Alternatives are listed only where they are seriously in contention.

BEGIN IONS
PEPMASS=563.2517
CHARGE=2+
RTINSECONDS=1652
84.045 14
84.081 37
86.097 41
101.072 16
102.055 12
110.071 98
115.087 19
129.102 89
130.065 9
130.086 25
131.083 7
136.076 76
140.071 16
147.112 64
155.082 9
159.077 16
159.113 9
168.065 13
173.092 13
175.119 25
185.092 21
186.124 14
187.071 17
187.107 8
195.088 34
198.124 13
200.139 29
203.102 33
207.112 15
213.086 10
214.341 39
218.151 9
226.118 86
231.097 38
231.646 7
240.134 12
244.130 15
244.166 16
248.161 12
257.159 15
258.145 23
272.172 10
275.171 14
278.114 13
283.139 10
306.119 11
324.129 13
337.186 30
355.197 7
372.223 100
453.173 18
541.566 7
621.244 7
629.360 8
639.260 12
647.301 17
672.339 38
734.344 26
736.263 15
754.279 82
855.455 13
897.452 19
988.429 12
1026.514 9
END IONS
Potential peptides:
1. HGEEWDPQK - 0.99
Mods: none
Molecular formula: C49H68N14O17
Intensity explained: 47%
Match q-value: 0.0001
From protein: Sperm-associated antigen 7 (Spag7, Q7TNE3)
Residues: 123-131
Measured neutral mass: 1124.489 Da
Ion assignments:
Imm-E-H2O: 84.045
Imm-K-NH3: 84.081
Imm-Q: 101.072
Imm-E: 102.055
Imm-H: 110.071
y1-H2O: 129.102
y1-NH3: 130.086
y1: 147.112
b2: 195.088
y4 2+: 244.130
y2-H2O: 257.159
y2-NH3: 258.145
y2: 275.171
b3-H2O: 306.119
b3: 324.129
y3-NH3: 355.197
y3: 372.223
b4: 453.173
b5-H2O: 621.244
b5: 639.260
b6-H2O: 736.263
b6: 754.279
y8: 988.429

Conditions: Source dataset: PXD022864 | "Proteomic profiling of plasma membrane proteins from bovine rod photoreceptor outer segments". The study covers Bos taurus and Mus musculus. Protein digestion was performed with trypsin. Instrument = Q Exactive HF; fragmentation = HCD.